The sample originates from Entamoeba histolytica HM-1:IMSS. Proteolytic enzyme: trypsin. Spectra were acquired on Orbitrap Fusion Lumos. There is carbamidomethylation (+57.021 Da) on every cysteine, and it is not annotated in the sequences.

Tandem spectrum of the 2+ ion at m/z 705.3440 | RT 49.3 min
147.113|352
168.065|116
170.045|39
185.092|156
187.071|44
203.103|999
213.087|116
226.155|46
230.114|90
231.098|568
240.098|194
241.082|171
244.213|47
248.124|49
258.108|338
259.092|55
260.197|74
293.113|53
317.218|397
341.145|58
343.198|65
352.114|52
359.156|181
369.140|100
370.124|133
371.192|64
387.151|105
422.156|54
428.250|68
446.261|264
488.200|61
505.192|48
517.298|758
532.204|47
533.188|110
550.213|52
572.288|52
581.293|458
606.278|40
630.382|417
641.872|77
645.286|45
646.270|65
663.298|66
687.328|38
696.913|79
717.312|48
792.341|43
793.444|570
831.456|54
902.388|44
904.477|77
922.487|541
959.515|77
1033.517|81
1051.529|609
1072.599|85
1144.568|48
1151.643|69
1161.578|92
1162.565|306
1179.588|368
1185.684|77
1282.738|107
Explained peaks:
ion	m/z
a2	203.10
y5	517.30
y9	1051.53
y7	793.44
b2	231.10
y8	922.49
y10-H2O^2+	581.29
y6	630.38
y3	317.22
y10	1179.59
y1	147.11
internal EQ	258.11
y10-NH3	1162.57
y4	446.26
internal EQ-H2O	240.10
b3	359.16
internal EE-H2O	241.08
b2-H2O	213.09
internal EQE	387.15
internal EQE-H2O	369.14
y10-H2O	1161.58
internal EQ-CO	230.11
y9-H2O	1033.52
y8-H2O	904.48
y2	260.20
y4-H2O	428.25
internal IAEG	371.19
b4	488.20
b3-H2O	341.15
internal EE	259.09
internal EEY	422.16
internal EY	293.11
internal QEEY	550.21
internal EG	187.07
Sequence: TEQEEYIAEGIK
Posterior probability: 99%
Runners-up: none
Calculated mass: 1408.6722 Da | Matched intensity: 81% | Bonds covered: 10 of 11 | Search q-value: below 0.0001 | Protein: Unconventional myosin IB (EHI_110810, C4LUC7) | Protein's organism: Entamoeba histolytica
Likely co-fragmented peptide: KPLLQQVNETIK, 2+, precursor 705.92. Ions: b2 226.16, y7 831.46, y8 959.52, y9 1072.60, b10 1151.64, y10 1185.68, y11 1282.74